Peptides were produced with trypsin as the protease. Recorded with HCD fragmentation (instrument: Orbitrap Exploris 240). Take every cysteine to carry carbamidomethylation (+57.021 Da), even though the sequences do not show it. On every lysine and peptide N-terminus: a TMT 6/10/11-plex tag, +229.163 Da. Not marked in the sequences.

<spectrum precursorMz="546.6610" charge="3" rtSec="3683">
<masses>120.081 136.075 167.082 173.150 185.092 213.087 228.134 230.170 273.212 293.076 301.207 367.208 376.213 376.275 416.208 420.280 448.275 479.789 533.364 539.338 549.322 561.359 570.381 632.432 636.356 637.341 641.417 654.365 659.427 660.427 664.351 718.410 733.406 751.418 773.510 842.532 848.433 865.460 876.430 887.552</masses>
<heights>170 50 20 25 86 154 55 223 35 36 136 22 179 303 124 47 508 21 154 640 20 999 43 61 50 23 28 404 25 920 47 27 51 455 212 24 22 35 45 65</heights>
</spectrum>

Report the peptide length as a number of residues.
Number of residues: 10.

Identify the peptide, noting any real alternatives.
#1 AFIVLNPDYK, 0.99

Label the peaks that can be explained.
ion	m/z
b(3)	561.359
b(4)	660.427
y(2)	539.338
b(2)	448.275
y(4)	751.418
y(3)	654.365
y(1)	376.275
intact tag	230.170
b(5)	773.510
y(4)++	376.213
Imm-F	120.081
internal PD	213.087
a(3)	533.364
b(1)	301.207
internal PD-CO	185.092
b(6)	887.552
a(4)	632.432
internal LN	228.134
y(4)-H2O	733.406
Imm-Y	136.075
y(3)-H2O	636.356
a(2)	420.280
y(5)	865.460
a(1)	273.212
y(3)-NH3	637.341
y(4)-H2O++	367.208
y(5)-NH3	848.433